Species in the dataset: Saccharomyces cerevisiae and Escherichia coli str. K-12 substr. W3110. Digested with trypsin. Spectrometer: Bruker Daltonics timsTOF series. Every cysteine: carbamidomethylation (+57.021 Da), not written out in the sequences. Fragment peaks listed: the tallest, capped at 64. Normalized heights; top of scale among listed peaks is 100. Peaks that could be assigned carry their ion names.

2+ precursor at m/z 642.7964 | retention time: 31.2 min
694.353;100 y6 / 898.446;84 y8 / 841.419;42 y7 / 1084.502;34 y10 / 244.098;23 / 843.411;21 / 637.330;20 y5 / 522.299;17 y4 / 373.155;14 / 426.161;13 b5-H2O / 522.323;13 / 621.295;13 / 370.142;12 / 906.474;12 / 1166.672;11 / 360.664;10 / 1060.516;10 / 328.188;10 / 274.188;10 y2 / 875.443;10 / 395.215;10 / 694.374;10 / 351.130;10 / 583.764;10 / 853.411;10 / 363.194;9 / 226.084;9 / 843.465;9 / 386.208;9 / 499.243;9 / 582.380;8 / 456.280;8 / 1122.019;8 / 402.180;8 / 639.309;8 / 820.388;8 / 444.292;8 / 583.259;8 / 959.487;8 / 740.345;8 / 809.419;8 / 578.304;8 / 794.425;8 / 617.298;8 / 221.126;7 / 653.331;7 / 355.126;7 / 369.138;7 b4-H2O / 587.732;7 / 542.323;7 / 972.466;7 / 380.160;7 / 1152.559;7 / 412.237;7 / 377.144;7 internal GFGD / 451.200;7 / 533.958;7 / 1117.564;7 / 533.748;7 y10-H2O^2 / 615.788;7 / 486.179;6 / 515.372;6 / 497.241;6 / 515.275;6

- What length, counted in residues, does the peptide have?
  Its length is 12 residues.

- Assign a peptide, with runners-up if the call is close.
  EAGEGFGDFTVR
Match confidence: almost certain
Other contenders: none

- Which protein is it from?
  Sulfite reductase [NADPH] hemoprotein beta-component (cysI, Q8X7U2, Escherichia coli), residues 543 to 554.

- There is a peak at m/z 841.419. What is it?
  Peak at m/z 841.419, assigned y7: the last 7 residues (FGDFTVR), charge 1+.

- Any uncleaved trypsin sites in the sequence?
  The peptide contains none.